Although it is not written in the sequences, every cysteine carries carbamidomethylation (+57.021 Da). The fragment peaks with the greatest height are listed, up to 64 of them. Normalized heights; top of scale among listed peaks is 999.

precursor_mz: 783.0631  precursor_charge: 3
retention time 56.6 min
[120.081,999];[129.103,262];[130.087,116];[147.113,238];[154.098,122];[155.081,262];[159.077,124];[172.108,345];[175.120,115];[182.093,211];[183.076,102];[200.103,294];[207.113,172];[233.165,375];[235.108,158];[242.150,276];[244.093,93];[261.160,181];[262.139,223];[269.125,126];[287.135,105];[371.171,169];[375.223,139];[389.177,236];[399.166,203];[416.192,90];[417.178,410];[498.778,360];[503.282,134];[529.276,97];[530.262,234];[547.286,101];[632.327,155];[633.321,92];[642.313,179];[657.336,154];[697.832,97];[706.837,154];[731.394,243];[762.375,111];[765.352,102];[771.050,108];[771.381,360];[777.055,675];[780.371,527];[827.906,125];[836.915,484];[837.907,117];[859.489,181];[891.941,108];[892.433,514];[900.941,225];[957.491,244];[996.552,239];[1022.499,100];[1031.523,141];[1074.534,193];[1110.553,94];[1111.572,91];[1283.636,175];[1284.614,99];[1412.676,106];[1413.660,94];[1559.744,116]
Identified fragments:
147.11,y1 +K
262.14,y2 +D
375.22,y3 +L
503.28,y4 +Q
632.33,y5 +E
731.39,y6 +V
859.49,y7 +K
996.55,y8 +H
498.78,y8 2+
1111.57,y9 +D
1283.64,y11 +GD
642.31,y11 2+
1412.68,y12 +E
706.84,y12 2+
1559.74,y13 +F
780.37,y13 2+
836.92,y14 2+ +L
900.94,y15 2+ +Q
957.49,y16 2+ +L
1074.53,y18 2+ +SF
200.10,b2 +QA
287.14,b3 +S
547.29,b5 +FL
129.10,y1-H2O
130.09,y1-NH3
697.83,y12-H2O 2+
827.91,y14-H2O 2+
891.94,y15-H2O 2+
892.43,y15-NH3 2+
1022.50,y17-NH3 2+
182.09,b2-H2O
183.08,b2-NH3
269.13,b3-H2O
416.19,b4-H2O
417.18,b4-NH3
529.28,b5-H2O
530.26,b5-NH3
657.34,b6-H2O
172.11,a2
777.06,prec-H2O 3+
159.08,int. AS
207.11,int. SF-CO
233.17,int. FL-CO
235.11,int. SF
242.15,int. LQ
261.16,int. FL
120.08,immonium F
Leading candidate: QASFLQLFEGDDHKVEQLDK
Confidence in the match: confident, 99%
Chemical formula: C104H159N27O35
Precursor mass error: +7.8 ppm
Bonds covered: 17 of 19
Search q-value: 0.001
Source protein: Adenylosuccinate lyase (ADSL, P30566)
Protein positions: 205-224
Species: Homo sapiens
Precursor neutral mass: 2346.167 Da
Cleavage: one end was not made by the enzyme

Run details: The biological material was derived from Homo sapiens. The proteins were cleaved with trypsin. Instrument used: Q Exactive. Fragmentation used: HCD.